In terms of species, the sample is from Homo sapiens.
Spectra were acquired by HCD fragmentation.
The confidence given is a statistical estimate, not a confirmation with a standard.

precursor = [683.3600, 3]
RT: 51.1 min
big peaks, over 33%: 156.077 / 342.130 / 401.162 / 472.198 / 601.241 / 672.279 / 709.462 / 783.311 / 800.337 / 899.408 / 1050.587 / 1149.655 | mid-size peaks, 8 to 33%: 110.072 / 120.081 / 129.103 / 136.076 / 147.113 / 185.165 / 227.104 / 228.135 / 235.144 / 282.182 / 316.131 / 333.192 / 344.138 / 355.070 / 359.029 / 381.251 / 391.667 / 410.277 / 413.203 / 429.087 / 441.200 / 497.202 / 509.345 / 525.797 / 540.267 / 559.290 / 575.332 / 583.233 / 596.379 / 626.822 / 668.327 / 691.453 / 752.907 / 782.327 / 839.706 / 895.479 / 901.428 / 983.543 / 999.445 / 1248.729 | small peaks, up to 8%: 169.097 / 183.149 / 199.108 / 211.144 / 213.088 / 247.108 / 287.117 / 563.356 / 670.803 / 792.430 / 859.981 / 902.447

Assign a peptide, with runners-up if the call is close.
KPALVSIPEDVVQAEAGGMH (90%)

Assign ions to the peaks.
imm. H 110.07 | y1 156.08 | internal PA 169.10 | internal IP-CO 183.15 | internal PE-CO 199.11 | internal IP 211.14 | internal PE 227.10 | internal VQ 228.14 | internal PAL 282.18 | y2 287.12 | internal PED 342.13 | y3 344.14 | internal PALV 381.25 | y8-H2O²⁺ 391.67 | y4 401.16 | b4 410.28 | y9-H2O²⁺ 441.20 | y5 472.20 | b5 509.35 | b10²⁺ 525.80 | internal PEDVV 540.27 | b11²⁺ 575.33 | y6-H2O 583.23 | b6 596.38 | y6 601.24 | internal PEDVVQ 668.33 | y7 672.28 | b7-H2O 691.45 | b7 709.46 | y8-H2O 782.33 | y8-NH3 783.31 | y8 800.34 | y9 899.41 | b10 1050.59 | b11 1149.66 | b12 1248.73

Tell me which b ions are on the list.
b4, b5, b6, b7, b10, b11 and b12.